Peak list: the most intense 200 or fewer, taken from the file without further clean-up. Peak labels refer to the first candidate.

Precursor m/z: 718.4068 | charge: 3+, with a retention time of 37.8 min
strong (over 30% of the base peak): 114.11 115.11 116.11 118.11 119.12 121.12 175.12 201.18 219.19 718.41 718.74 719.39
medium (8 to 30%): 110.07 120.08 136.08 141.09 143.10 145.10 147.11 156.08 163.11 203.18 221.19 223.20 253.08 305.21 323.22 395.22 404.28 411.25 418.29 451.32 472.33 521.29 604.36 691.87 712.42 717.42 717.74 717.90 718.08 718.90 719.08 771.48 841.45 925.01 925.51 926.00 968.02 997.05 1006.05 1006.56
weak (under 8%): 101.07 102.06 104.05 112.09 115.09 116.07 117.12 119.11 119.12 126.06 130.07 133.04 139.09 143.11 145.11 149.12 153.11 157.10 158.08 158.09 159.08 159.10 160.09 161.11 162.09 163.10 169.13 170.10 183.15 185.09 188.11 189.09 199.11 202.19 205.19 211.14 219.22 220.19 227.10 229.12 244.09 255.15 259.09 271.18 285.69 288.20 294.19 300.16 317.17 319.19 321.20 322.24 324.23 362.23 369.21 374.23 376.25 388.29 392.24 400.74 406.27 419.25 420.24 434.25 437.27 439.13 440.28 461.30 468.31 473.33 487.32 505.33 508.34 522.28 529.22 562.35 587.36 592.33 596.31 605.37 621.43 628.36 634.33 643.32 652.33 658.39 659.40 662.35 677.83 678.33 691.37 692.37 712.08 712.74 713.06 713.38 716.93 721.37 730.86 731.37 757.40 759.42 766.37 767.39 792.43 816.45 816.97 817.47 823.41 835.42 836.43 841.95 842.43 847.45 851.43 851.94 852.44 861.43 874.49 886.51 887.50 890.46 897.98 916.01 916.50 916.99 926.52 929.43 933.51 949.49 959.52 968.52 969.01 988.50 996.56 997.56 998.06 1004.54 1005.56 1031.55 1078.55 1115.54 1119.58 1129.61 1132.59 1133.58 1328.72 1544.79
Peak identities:
175.12,y1+ +R
288.20,y2+ +L
472.33,y4+ +LA
587.36,y5+ +D
658.39,y6+ +A
771.48,y7+ +I
886.51,y8+ +D
816.97,y12++
874.49,y13++ +D
406.27,b1+ +[iTRAQ8plex]-T
521.29,b2+ +D
592.33,b3+ +A
721.37,b4+ +E
835.42,b5+ +N
691.87,b7++ +K[iTRAQ8plex]D
841.45,b10++ +IAD
897.98,b11++ +L
933.51,b12++ +A
158.09,y1-NH3+
271.18,y2-NH3+
925.01,b12-NH3++
712.42,p-H2O+++
712.74,p-NH3+++
718.41,p+++
102.06,immonium E
112.09,immonium R-NH3
114.11,reporter ion
115.11,reporter ion
116.11,reporter ion
117.12,reporter ion
118.11,reporter ion
119.11,reporter ion
119.12,reporter ion
121.12,reporter ion
473.33,y4+ M+1
659.40,y6+ M+1
692.37,b7++ M+1
718.74,p+++ M+1
719.08,p+++ M+2
817.47,y12++ M+1
841.95,b10++ M+1
887.50,y8+ M+1
925.51,b12-NH3++ M+1
Peptide: [iTRAQ8plex]-TDAENK[iTRAQ8plex]DIADLALR (99%)
Error: +1.7 ppm
Species: Penaeus vannamei
Precursor neutral mass: 2152.199 Da

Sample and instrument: Source organism: Penaeus vannamei. Sample conditions: material: hepatopancreas; treatment: white spot syndrome virus infection; time: 12 h post infection. Enzyme: trypsin. Measurements were performed with Q Exactive HF as the instrument.